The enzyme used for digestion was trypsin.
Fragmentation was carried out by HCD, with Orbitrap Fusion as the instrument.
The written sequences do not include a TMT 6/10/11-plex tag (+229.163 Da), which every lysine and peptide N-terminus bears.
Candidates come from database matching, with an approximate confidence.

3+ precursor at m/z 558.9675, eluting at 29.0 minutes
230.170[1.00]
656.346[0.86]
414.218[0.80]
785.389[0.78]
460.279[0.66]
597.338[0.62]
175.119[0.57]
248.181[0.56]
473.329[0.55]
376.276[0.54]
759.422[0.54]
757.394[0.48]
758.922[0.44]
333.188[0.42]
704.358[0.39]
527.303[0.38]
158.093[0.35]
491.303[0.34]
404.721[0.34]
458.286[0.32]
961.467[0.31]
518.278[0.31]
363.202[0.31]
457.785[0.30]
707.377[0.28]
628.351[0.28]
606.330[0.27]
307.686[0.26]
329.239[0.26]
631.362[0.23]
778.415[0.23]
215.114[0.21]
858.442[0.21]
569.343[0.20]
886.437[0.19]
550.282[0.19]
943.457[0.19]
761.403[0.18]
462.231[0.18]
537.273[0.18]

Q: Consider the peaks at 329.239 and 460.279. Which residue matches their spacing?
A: Difference 131.040, in line with methionine (M) (residue mass 131.040).

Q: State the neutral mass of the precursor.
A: Mass (neutral) 1673.881 Da, computed as (m/z − 1.00728) × 3.

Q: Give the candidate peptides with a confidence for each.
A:
  VMHQTAATDDK | 0.99

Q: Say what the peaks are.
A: 230.170: cleaved tag, 460.279: b2, 597.338: b3, 376.276: y1, 491.303: y2, 404.721: b5-18^2, 363.202: b4^2, 707.377: y4, 606.330: y3, 329.239: b1, 778.415: y5, 569.343: a3